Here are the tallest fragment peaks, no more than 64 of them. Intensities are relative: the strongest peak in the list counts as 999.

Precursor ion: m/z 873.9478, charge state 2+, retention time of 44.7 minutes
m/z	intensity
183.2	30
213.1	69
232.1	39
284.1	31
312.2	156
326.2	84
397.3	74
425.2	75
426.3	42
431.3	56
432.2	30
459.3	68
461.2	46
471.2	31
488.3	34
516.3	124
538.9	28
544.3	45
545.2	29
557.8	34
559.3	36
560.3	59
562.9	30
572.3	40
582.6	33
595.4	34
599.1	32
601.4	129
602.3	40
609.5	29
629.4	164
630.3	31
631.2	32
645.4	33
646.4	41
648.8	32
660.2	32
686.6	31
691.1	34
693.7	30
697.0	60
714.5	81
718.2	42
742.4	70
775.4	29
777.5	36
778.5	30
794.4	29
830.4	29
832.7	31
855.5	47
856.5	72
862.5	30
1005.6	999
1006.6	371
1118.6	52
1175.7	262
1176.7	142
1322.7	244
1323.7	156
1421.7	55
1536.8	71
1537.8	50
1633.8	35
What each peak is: 1005.6 y9; 1006.6 y9 M+1; 1175.7 y11; 1322.7 y12; 629.4 b6; 1323.7 y12 M+1; 1176.7 y11 M+1; 601.4 a6; 326.2 b3; 714.5 a7; 425.2 b4; 397.3 a4; 1536.8 y14; 742.4 b7; 1421.7 y13; 1118.6 y10; 1537.8 y14 M+1; 544.3 a5; 646.4 y6; 572.3 b5; 232.1 y2; 777.5 y7; 1633.8 y15; 630.3 b6 M+1; 183.2 a2
Candidate: IPDVFGIPMMTLAEGR
Confidence: confident, 99%
Modifications: none
Chemical formula: C78H127N19O22S2
Calculated monoisotopic mass: 1745.8844 Da
Mass error: -1.9 ppm
Bond coverage: 10 of 15
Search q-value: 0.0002
Neutral mass: 1745.881 Da
Residues whose order the peaks leave open: P8-M9, T11-E14, G15-R16

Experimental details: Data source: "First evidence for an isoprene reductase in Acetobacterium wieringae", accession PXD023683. Enzymatic digestion was performed using trypsin. Instrument and fragmentation method: Orbitrap Fusion Lumos, HCD. MS2 resolution: low (0.5 m/z tolerance).